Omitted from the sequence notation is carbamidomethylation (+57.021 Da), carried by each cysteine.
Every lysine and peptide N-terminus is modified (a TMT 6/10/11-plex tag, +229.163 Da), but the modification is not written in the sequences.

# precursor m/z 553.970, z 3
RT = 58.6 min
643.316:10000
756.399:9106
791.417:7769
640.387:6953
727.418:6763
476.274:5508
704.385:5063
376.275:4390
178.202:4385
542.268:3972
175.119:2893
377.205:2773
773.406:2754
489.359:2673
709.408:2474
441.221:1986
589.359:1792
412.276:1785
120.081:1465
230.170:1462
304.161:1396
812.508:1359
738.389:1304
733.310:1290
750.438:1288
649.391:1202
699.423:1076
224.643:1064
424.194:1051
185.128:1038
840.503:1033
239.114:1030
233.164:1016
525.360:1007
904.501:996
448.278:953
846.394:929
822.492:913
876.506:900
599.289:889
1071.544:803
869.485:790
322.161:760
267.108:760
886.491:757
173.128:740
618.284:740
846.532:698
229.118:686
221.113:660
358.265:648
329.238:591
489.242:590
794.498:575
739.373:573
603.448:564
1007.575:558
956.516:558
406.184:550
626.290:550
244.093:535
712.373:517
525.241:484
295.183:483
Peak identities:
y1	175.119
y2	304.161
y3	441.221
y3(2+)	221.113
y4	542.268
y5	643.316
y5(2+)	322.161
y6	756.399
y7	869.485
y8	956.516
y9	1071.544
b1	377.205
b2	476.274
b3	589.359
b4	704.385
b5	791.417
b6	904.501
y3-17	424.194
y4-17	525.241
y5-17	626.290
y6-18	738.389
y6-17	739.373
b2-64	412.276
b3-64	525.360
b4-64	640.387
b5-64	727.418
b5-18	773.406
b6-64	840.503
b6-18	886.491
a2	448.278
a6	876.506
int(LD)	229.118
int(TH)	239.114
int(HE)	267.108
tag ion	230.170
Peptide call: M(ox)VLDSILTTHER (confident, 99%)
Elemental formula: C68[13C]4H123N18[15N]O23S
Calculated mass: 1658.8864 Da
Explained intensity: 71%
Bond coverage: 11 of 11
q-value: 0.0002
Source protein: Large ribosomal subunit protein mL48 (Mrpl48, E9QPQ8)
Protein positions: 143-154
Species: Mus musculus
Neutral mass: 1658.888 Da
Order not fixed by the main ion series: none

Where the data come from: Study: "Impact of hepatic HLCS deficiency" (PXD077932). The origin of the sample is Mus musculus. Experimental condition: run type: fraction series; material: liver; genotype: Hlcs floxed; time: 24 h fasted; tmt mix: eGFP-injected control and iCre-injected Hlcs liver knockout; fraction: 7. The peptides result from digestion with trypsin. Recorded with HCD fragmentation (instrument: Orbitrap Fusion Lumos).